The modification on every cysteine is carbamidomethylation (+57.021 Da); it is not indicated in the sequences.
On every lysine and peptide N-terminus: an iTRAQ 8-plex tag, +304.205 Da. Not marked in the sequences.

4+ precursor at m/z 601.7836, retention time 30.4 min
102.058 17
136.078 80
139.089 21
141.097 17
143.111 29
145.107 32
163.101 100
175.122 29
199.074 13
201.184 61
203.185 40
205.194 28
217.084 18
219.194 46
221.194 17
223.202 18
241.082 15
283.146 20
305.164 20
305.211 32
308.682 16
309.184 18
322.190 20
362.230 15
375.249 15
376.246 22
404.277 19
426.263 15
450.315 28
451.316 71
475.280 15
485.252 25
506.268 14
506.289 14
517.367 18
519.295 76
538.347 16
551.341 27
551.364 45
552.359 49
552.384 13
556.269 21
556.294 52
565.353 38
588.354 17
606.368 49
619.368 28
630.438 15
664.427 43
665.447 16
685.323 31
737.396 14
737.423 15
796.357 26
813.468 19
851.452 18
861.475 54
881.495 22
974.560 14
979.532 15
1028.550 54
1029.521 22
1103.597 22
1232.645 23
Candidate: GIRDDIEEEDDQEAYFR [0.99]
Modifications: only the fixed ones | Chemical formula: C95[13C]7H154N27[15N]O39 | Precursor error: -3.3 ppm | Bonds covered: 10 of 16 | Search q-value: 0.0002 | Protein: RNA helicase (DDX42, A0ABI7X8T2) | Protein positions: 146-162 | Taxon: Felis catus | Observed mass: 2403.105 Da | Residues whose order the peaks leave open: I2-D5, E9-Q12
Explained peaks: [(175.122, "y1+"), (322.190, "y2+"), (485.252, "y3+"), (556.294, "y4+"), (685.323, "y5+"), (362.230, "b1+"), (861.475, "b5+"), (974.560, "b6+"), (1103.597, "b7+"), (1232.645, "b8+"), (305.164, "y2-NH3+"), (796.357, "y6-NH3+"), (136.078, "Imm-Y"), (305.211, "tag ion")]

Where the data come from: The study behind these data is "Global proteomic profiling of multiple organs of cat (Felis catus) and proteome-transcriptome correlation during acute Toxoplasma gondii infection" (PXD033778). The analysed material came from Felis catus. Protease: trypsin. Spectrometer: TripleTOF 5600.